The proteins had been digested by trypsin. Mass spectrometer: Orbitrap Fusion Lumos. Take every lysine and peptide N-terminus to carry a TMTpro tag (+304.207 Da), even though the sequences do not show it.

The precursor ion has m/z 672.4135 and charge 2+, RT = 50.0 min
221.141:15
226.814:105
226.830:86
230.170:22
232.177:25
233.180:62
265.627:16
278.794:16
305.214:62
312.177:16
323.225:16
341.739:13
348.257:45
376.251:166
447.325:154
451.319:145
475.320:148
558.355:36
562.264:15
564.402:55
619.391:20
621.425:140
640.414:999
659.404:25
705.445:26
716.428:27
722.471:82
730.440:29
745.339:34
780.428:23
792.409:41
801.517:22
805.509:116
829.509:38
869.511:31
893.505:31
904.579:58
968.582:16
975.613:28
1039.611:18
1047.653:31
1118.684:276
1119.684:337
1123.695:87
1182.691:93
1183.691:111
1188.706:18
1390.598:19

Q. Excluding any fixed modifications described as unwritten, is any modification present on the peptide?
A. Affirmative: oxidation on M3.

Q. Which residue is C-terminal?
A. K, that is, lysine.

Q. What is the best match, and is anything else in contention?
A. AVM(ox)TGLK
Estimated probability: 99%

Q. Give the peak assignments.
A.
| m/z | ion |
|---|---|
| 305.21 | tag ion |
| 348.26 | a1 |
| 376.25 | b1 |
| 447.33 | a2 |
| 451.32 | y1 |
| 475.32 | b2 |
| 558.36 | b3-CH4SO |
| 564.40 | y2 |
| 621.43 | y3 |
| 640.41 | precursor-CH4SO^2 |
| 659.40 | b4-CH4SO |
| 705.45 | y4-NH3 |
| 716.43 | b5-CH4SO |
| 722.47 | y4 |
| 780.43 | b5 |
| 805.51 | y5-CH4SO |
| 829.51 | b6-CH4SO |
| 869.51 | y5 |
| 893.51 | b6 |
| 904.58 | y6-CH4SO |
| 968.58 | y6 |

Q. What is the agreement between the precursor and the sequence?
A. The error is -1.1 ppm, given a calculated m/z of 672.4143.

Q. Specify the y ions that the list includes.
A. y1, y2, y3, y4, y5 and y6.